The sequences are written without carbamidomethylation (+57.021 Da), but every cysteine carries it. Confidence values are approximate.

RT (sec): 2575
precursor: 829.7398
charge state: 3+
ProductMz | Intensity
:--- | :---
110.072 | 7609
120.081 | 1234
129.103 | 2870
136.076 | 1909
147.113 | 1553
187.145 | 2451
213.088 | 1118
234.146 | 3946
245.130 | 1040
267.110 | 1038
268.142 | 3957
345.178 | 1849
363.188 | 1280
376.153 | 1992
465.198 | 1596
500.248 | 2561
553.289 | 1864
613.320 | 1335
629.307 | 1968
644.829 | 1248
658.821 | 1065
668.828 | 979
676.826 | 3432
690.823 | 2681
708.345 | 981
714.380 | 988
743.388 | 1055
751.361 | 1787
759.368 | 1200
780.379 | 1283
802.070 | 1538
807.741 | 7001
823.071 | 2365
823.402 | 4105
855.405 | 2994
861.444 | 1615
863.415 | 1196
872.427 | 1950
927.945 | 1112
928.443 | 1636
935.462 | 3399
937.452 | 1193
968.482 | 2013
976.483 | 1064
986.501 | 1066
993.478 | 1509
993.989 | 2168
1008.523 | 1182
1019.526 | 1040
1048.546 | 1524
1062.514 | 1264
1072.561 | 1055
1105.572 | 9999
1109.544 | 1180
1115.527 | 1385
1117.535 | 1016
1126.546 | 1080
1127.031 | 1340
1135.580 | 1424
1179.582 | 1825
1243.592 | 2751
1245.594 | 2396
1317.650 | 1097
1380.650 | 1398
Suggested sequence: ERPTYPELMQHPFFTLHESK
P(correct): 0.99
PTMs: none
Elemental formula: C114H167N29O32S
Monoisotopic mass: 2486.2053 Da
Precursor error: -3.1 ppm
Intensity explained: 53%
Bond coverage: 13 of 19
Protein: Dual specificity mitogen-activated protein kinase kinase 6 (MAP2K6, P52564)
Protein positions: 301-320
Observed mass: 2486.198 Da
Fragment annotation: 110.07 -> imm(H) | 120.08 -> imm(F) | 129.10 -> y1-H2O | 136.08 -> imm(Y) | 147.11 -> y1 | 234.15 -> y2 | 245.13 -> internal-PF | 267.11 -> internal-HE | 268.14 -> b2-H2O | 345.18 -> y3-H2O | 363.19 -> y3 | 500.25 -> y4 | 553.29 -> y9++ | 629.31 -> b5-H2O | 714.38 -> y6 | 743.39 -> internal-PFFTLH | 751.36 -> y12++ | 855.41 -> b7-H2O | 861.44 -> y7 | 863.42 -> y14-H2O++ | 872.43 -> y14++ | 968.48 -> b8-H2O | 986.50 -> b8 | 993.48 -> y16-H2O++ | 993.99 -> y16-NH3++ | 1008.52 -> y8 | 1105.57 -> y9 | 1117.54 -> b9 | 1179.58 -> y19++ | 1245.59 -> b10

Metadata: The sample was prepared from Homo sapiens. The proteins underwent trypsin digestion. Fragmentation = HCD.